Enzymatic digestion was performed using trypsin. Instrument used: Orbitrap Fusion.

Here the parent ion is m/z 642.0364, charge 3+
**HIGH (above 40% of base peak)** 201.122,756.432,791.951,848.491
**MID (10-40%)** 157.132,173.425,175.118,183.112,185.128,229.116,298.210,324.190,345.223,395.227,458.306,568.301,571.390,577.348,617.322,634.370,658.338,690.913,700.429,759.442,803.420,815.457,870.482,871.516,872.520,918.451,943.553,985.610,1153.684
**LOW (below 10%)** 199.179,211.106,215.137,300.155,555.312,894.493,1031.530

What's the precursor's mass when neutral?
1923.087 Da; that is (m/z − 1.00728) times 3.

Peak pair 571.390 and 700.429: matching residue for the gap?
The two peaks differ by 129.039; this matches glutamate (E), residue mass 129.043.

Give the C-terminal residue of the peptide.
Arginine (R).

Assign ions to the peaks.
y1+ +R at 175.118, y3+ +AV at 345.223, y4+ +L at 458.306, y5+ +L at 571.390, y6+ +E at 700.429, y7+ +D at 815.457, y8+ +K at 943.553, y10+ +PL at 1153.684, y10++ at 577.348, y11++ +N at 634.370, y12++ +L at 690.913, y13++ +M at 756.432, y14++ +A at 791.951, y15++ +I at 848.491, b2+ +EV at 229.116, b2-H2O+ at 211.106, b3-H2O+ at 324.190, b4-H2O+ at 395.227, a2+ at 201.122, internal IA-CO at 157.132, internal IA at 185.128, internal LLA at 298.210

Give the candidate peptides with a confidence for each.
EVIAMLNPLKDELLAVR, probability 99%
Likely co-fragmented peptide: IDQVVPEIIDSVDGLNAK (3+), giving b5+ at 555.312, y6+ at 617.322, y8+ at 803.420, b8+ at 894.493, y9+ at 918.451, y10+ at 1031.530